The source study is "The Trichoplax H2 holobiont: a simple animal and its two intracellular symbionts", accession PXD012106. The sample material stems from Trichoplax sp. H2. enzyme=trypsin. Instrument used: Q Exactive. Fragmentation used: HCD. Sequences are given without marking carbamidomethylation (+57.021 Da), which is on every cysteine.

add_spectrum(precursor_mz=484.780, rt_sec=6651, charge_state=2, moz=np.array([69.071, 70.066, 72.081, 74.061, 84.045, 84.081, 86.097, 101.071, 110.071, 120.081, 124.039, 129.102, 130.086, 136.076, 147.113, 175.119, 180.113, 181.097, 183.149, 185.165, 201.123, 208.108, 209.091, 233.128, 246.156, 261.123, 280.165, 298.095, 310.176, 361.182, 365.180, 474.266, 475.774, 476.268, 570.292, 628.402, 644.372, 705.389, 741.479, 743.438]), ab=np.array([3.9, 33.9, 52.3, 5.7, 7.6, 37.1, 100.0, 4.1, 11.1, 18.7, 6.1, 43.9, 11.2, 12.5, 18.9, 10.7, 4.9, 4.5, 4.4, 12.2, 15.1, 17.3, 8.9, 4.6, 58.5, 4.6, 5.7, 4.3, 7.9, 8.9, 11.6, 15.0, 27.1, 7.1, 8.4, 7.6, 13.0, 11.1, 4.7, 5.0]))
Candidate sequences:
1. QPVGLIDAR	high
Mods: none
Molecular formula: C42H73N13O13
Explained intensity: 60%
Cleavages seen: 6 of 8
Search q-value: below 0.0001
Neutral mass: 967.545 Da
Order not fixed by the main ion series: Q1-P2, G4-L5
Matched peaks:
86.097  imm L/I
246.156  y2
72.081  imm V
70.066  imm P
475.774  parent-18^2
208.108  b2-18
474.266  y4
644.372  y6
365.180  b4-17
705.389  b7-18
175.119  y1
209.091  b2-17
361.182  y3
84.045  imm Q-17
476.268  parent-17^2
743.438  y7
101.071  a1